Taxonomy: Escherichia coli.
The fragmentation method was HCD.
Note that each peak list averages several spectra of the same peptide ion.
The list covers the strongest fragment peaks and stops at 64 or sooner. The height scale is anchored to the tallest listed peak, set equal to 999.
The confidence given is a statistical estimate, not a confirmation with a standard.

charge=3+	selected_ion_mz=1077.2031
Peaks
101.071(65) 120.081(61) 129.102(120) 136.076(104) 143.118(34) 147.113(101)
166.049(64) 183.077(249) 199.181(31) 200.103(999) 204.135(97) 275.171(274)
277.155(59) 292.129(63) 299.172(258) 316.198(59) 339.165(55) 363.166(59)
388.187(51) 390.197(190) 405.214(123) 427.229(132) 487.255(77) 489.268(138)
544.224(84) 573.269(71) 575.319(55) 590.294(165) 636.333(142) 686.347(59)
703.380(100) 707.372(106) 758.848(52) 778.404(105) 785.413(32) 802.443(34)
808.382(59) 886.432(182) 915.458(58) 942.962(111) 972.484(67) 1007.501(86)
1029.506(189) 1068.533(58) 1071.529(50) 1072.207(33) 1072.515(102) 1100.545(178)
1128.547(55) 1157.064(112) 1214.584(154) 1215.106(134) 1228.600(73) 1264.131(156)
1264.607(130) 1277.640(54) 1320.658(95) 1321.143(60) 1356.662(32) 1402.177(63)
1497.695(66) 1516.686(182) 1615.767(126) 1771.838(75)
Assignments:
ion	m/z
imm Q	101.07
imm F	120.08
y(1)-18	129.10
imm Y	136.08
y(1)	147.11
b(2)-17	183.08
b(2)	200.10
y(2)	204.14
y(3)	275.17
int YL	277.16
int QY	292.13
b(3)	299.17
y(4)	390.20
int QYL	405.21
b(4)	427.23
y(5)	489.27
b(5)-17	573.27
b(5)	590.29
y(6)	636.33
b(6)-17	686.35
b(6)	703.38
y(7)	707.37
y(15)(2+)	758.85
y(8)	778.40
b(7)-17	785.41
b(7)	802.44
y(16)(2+)	808.38
y(18)(2+)	886.43
y(9)	915.46
y(19)(2+)	942.96
y(10)	972.48
y(20)(2+)	1007.50
y(11)	1029.51
precursor-17(3+)	1071.53
y(12)	1100.55
y(22)(2+)	1128.55
y(23)(2+)	1157.06
y(24)(2+)	1214.58
y(24)(2+) M+1	1215.11
y(13)	1228.60
y(25)(2+)	1264.13
y(26)(2+)	1320.66
y(26)(2+) M+1	1321.14
y(14)	1356.66
y(27)(2+)	1402.18
y(15)	1516.69
y(16)	1615.77
y(18)	1771.84
Sequences that fit:
1. AQVQYLVDGLEEIGVVC(cam)QQAGGHAAFVDAGK	0.99
Modifications: carbamidomethylation on C17 | Chemical formula: C141H221N39O46S